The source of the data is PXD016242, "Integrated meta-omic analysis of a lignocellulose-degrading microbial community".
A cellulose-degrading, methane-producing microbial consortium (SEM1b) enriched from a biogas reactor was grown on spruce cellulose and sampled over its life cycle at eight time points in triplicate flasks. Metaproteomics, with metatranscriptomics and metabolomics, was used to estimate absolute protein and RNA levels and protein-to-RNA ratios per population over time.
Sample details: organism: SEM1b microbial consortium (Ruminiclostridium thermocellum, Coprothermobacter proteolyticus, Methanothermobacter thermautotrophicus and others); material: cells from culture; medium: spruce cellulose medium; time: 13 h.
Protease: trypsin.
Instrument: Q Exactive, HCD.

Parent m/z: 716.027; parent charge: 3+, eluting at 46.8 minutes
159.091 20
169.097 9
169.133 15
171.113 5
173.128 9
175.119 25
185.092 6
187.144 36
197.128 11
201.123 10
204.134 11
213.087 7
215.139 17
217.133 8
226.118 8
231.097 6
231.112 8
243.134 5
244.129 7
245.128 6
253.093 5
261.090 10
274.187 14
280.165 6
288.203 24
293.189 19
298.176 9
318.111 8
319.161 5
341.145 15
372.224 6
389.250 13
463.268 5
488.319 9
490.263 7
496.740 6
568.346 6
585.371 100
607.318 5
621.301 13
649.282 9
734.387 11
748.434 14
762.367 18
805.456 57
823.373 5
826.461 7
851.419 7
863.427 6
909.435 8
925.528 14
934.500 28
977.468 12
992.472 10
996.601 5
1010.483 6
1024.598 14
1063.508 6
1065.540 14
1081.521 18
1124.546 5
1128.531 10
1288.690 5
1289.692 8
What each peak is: 169.133 (internal PV-CO) | 173.128 (internal VT-CO) | 175.119 (y1) | 187.144 (internal TI-CO) | 197.128 (internal PV) | 201.123 (internal VT) | 215.139 (internal TI) | 226.118 (b2-H2O) | 243.134 (internal EL) | 244.129 (b2) | 261.090 (internal ME) | 280.165 (internal PVT-H2O) | 288.203 (y2) | 293.189 (y5^2+) | 298.176 (internal PVT) | 318.111 (internal MEG) | 372.224 (y3-NH3) | 389.250 (y3) | 488.319 (y4) | 496.740 (b8-H2O^2+) | 568.346 (y5-NH3) | 585.371 (y5) | 649.282 (b5) | 748.434 (y6) | 762.367 (b6) | 805.456 (y7) | 909.435 (b7) | 934.500 (y8) | 977.468 (b17-H2O^2+) | 992.472 (b8-H2O) | 1010.483 (b8) | 1063.508 (b9-H2O) | 1065.540 (y9) | 1081.521 (b9)
Proposed sequence: KDFEELFTAMEGYPVTIR
Estimated confidence: 0.90
Mods: none
Formula: C98H148N22O30S
Calculated monoisotopic mass: 2145.0452 Da
Bond coverage: 14 of 17
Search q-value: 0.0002
Protein: Pyruvate, phosphate dikinase (Cthe_1308, A3DF11)
Protein's organism: Acetivibrio thermocellus
Measured neutral mass: 2145.059 Da
Stretches of unproven order: K1-D2, F3-E5
Probably co-isolated: LGMLRPSAVVFNELMSDIR, charge 3, m/z 716.72; its peaks: 171.113 (b2) | 490.263 (y4) | 621.301 (y5) | 734.387 (y6) | 826.461 (b8) | 863.427 (y7) | 925.528 (b9) | 1024.598 (b10) | 1124.546 (y9)